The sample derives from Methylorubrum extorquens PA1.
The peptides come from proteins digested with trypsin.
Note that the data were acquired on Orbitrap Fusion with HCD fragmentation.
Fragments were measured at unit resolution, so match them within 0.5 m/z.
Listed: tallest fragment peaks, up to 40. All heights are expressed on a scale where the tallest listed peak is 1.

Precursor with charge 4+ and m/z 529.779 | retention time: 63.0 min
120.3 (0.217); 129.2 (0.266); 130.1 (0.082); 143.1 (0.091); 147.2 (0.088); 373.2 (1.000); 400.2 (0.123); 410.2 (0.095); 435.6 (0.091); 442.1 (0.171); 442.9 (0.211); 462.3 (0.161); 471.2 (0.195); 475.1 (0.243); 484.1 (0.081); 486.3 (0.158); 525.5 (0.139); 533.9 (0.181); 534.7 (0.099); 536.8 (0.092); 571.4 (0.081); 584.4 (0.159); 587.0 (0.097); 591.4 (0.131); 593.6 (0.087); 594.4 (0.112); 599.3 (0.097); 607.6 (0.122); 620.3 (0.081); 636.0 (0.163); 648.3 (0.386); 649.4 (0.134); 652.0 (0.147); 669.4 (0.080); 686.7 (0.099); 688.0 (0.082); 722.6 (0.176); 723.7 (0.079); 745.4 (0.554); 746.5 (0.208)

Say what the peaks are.
y3-H2O or y7(2+) (373.2), y7 (745.4), y6 (648.3), y1-H2O (129.2), imm F (120.3), y7 M+1 (746.5), b10(2+) (533.9), b12(2+) (636.0), y4 (462.3), y6 M+1 (649.4), y5 (591.4), b11(2+) (607.6), b13(2+) (686.7), y1 (147.2)

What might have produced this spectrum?
1. LKDVSHMVVGFGTPGEAMLK, probability 0.99

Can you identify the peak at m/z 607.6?
m/z 607.6 = b11(2+); the first 11 residues (LKDVSHMVVGF), charge 2+.

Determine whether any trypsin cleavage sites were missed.
1 in total, after K2.

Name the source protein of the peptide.
Methanol oxidation system protein MoxJ (moxJ, A0AAX3WCM5), residues 153 to 172; number of other genes with the same peptide: 2.

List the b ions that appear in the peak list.
b10, b11, b12 and b13.